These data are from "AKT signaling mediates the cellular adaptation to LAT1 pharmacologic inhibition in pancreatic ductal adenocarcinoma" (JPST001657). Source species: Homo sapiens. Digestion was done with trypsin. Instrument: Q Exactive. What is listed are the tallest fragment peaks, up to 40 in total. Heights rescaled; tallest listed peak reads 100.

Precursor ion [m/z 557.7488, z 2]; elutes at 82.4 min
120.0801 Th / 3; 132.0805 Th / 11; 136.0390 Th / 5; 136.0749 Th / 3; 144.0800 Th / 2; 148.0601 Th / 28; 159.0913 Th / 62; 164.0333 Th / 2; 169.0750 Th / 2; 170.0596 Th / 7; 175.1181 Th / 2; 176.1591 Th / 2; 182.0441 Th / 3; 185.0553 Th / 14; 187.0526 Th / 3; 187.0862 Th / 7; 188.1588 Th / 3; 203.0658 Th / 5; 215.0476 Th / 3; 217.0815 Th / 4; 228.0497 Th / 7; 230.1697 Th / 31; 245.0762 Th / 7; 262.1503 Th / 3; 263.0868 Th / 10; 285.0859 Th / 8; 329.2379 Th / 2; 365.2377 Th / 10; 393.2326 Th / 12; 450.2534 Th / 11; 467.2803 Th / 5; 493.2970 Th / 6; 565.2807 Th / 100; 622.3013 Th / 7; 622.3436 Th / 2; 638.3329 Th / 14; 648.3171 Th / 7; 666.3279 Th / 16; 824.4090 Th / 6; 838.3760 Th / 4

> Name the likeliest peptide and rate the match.
(+229.16)-YGDTWDE, 0.99

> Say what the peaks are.
y1 148.0601, y2 263.0868, b1 393.2326, b2 450.2534, b3 565.2807, b4 666.3279, y2-H2O 245.0762, b4-H2O 648.3171, a1 365.2377, a4 638.3329, internal-DT 217.0815, Imm-Y 136.0749, Imm-W 159.0913, tag ion 230.1697